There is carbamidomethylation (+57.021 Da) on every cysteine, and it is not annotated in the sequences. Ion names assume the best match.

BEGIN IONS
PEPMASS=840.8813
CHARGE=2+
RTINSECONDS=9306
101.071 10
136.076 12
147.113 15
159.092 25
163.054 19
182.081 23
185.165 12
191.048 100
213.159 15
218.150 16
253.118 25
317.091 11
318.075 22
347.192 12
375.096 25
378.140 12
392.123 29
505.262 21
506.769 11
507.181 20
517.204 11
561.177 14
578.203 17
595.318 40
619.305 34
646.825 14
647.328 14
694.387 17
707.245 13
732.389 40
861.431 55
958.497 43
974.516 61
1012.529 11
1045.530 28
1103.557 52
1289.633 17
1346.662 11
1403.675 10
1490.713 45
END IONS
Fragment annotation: y1 +K = 147.113, y2 +A = 218.150, y3 +E = 347.192, y5 +GT = 505.262, y6 +N = 619.305, y7 +L = 732.389, y8 +E = 861.431, y9 +L = 974.516, y10 +E = 1103.557, y11 +W = 1289.633, y12 +G = 1346.662, y13 +G = 1403.675, y14 +S = 1490.713, b1 +(+43.01)-M(+15.99) = 191.048, b4 +SGG = 392.123, b5 +W = 578.203, b6 +E = 707.245, b3-H2O = 317.091, a1 = 163.054, immonium W = 159.092
Candidates, best first:
1) (+43.01)-M(+15.99)SGGWELELNGTEAK (very strong)
Mods: carbamylation on the N-terminus and oxidation on M1; Formula: C70H109N19O27S; Error: +1.2 ppm; Bonds covered: 13 of 14; Source protein: Complement component 1 Q subcomponent-binding protein, mitochondrial (C1QBP, Q07021); Position in protein: 105-119; Protein's organism: Homo sapiens; Observed mass: 1679.748 Da

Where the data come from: Sample organism: Homo sapiens. Sample details: material: cells; strain: 143B.TK- and its rho0 derivative (mixed); method: SILAC labelling, Q Exactive; silac mix: rho0 cells versus parental 143B.TK- cells. Enzymatic digestion was performed using trypsin. The data were collected using HCD fragmentation.